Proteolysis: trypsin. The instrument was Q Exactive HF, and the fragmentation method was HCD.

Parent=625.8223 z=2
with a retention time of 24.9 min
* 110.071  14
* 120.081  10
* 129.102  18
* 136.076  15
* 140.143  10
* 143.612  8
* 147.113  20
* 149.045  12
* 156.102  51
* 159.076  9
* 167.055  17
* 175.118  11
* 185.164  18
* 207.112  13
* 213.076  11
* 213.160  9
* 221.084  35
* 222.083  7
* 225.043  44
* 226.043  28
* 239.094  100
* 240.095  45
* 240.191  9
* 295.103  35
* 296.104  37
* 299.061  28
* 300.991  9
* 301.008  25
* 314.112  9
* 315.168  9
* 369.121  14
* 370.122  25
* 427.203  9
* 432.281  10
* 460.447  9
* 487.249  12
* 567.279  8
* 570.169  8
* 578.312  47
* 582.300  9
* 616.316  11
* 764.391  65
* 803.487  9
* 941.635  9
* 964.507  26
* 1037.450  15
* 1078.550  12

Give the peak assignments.
y1 147.113 | y6 578.312 | y7 764.391 | y8 964.507 | y9 1078.550 | b4 487.249 | y1-H2O 129.102

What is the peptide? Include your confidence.
ATNK(lac)WGTATTK, probability 90%

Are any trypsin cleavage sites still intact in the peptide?
The peptide contains none.

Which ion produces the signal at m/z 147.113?
Ion: y1. m/z: 147.113. Corresponds to the last residue (K), charge 1+.

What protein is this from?
Titin (LOC113211101, A0A9C6U6V3, Frankliniella occidentalis), residues 3798 to 3808 (other genes whose proteins hold it: 1).